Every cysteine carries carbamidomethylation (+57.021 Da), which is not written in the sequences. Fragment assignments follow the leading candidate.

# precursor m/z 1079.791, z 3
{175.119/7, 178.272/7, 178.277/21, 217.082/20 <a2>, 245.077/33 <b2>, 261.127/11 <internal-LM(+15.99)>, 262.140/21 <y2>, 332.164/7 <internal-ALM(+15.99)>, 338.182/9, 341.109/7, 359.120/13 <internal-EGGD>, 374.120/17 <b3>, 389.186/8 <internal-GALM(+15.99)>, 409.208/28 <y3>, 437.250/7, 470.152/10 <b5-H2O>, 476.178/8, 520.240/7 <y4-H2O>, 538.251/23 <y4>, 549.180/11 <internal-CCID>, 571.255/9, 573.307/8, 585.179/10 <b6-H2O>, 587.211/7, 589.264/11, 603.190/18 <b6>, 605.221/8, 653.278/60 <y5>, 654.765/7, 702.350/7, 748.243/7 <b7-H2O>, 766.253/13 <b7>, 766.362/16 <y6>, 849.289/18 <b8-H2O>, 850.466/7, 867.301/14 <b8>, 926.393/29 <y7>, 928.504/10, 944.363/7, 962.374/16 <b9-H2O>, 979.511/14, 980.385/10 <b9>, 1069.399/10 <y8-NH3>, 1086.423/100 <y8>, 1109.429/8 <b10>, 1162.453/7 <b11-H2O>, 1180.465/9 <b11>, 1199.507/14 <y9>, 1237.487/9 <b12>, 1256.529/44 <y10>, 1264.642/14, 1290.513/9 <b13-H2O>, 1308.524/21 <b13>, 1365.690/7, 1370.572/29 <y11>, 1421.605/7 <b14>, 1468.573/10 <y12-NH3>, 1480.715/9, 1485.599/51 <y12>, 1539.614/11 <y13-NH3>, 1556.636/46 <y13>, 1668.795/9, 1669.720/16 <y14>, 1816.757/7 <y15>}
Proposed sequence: DEEGGDYTIEAGALM(+15.99)LADNGICCIDEFDK [99%]
Modified residues: oxidation on M15
Chemical formula: C134H205N33O54S3
Bond coverage: 24 of 28
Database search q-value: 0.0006
Protein: DNA replication licensing factor MCM6 (MCM6, P53091)
Position in protein: 615-643
Measured neutral mass: 3236.351 Da
Residues the ladder does not order: D1-E2, G4-D6, D28-K29

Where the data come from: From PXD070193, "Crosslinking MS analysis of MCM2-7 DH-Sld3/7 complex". Organism of origin: Saccharomyces cerevisiae. Crosslinking mass spectrometry was used to check the 3D organisation of the phosphorylated MCM2-7 double hexamer bound to Sld3-Sld7, especially the flexible Sld3/7 regions, in support of cryo-EM models. A single BS3-crosslinked preparation was digested and fractionated by size exclusion chromatography, and each fraction was analysed by LC-MS/MS, with some fractions injected twice. Conditions of this sample: run type: fraction series; material: purified MCM2-7 double hexamer-Sld3/Sld7 protein complex; treatment: BS3 crosslinking; dose: 5 mM BS3; extract: tryptic peptides, size exclusion enriched crosslinked peptides; fraction: SEC fraction 7. The proteins underwent trypsin digestion. Source instrument: Orbitrap Fusion Lumos.